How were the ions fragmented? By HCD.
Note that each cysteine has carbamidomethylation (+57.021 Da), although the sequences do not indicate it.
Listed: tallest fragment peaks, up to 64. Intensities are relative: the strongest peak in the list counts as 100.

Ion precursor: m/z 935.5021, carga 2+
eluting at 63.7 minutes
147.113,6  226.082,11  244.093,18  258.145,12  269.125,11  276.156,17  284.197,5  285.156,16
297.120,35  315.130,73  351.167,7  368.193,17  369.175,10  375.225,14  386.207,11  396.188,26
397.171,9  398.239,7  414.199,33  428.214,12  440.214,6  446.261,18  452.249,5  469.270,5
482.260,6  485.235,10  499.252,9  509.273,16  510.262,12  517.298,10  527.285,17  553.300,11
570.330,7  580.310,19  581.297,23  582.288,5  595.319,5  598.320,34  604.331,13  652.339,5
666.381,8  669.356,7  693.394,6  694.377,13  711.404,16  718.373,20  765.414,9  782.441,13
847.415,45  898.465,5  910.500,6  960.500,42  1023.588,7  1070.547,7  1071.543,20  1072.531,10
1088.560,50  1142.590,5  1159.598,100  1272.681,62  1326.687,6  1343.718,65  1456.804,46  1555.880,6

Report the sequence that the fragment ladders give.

The uncharged mass of the precursor at m/z 935.5021 (2+) is 1868.990 Da.

y ladder from the C-terminus, baseline water + proton = 19.018:
y1 147.113: +128.095 = K
y2 276.156: +129.043 = E
y3 375.225: +99.069 = V
y4 446.261: +71.036 = A
y5 517.298: +71.037 = A
y6 604.331: +87.033 = S
y7 718.373: +114.042 = N
y8 847.415: +129.042 = E
y9 960.500: +113.085 = L/I
y10 1088.560: +128.060 = Q
y11 1159.598: +71.038 = A
y12 1272.681: +113.083 = L/I
y13 1343.718: +71.037 = A
y14 1456.804: +113.086 = L/I
y15 1555.880: +99.076 = V
From the last y ion up to MH+: 314.12 = an unresolved gap

With a proton (1.007) as the starting point, the b ladder from the N-terminus reads:
b2 244.093: +243.086 = perhaps D + Q, or E + N, or G + W (order unknown)
b3 315.130: +71.037 = A
b4 414.199: +99.069 = V
b5 527.285: +113.086 = L/I
b6 598.320: +71.035 = A
b7 711.404: +113.084 = L/I
b8 782.441: +71.037 = A
b9 910.500: +128.059 = Q
b10 1023.588: +113.088 = L/I

Sequence with mass gaps: {243.086}AVLALAQLENSAAVEK. Any L could be I.

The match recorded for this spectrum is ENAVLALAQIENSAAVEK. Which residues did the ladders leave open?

EN weighs 243.086, for the gap of 243.086.
Whole peptide: calculated 1868.984 Da, measured 1868.990.

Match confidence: very strong
Fragment annotation: 147.11 = y_1, 226.08 = b_2-18, 244.09 = b_2, 258.15 = y_2-18, 276.16 = y_2, 284.20 = int. AVL, 285.16 = int. NAV, 297.12 = b_3-18, 315.13 = b_3, 375.23 = y_3, 386.21 = a_4, 396.19 = b_4-18, 397.17 = b_4-17, 398.24 = int. NAVL, 414.20 = b_4, 446.26 = y_4, 485.24 = int. QIEN, 509.27 = b_5-18, 510.26 = b_5-17, 517.30 = y_5, 527.29 = b_5, 581.30 = b_6-17, 598.32 = b_6, 604.33 = y_6, 693.39 = b_7-18, 694.38 = b_7-17, 711.40 = b_7, 718.37 = y_7, 765.41 = b_8-17, 782.44 = b_8, 847.42 = y_8, 910.50 = b_9, 960.50 = y_9, 1023.59 = b_10, 1070.55 = y_10-18, 1071.54 = y_10-17, 1088.56 = y_10, 1159.60 = y_11, 1272.68 = y_12, 1326.69 = y_13-17, 1343.72 = y_13, 1456.80 = y_14, 1555.88 = y_15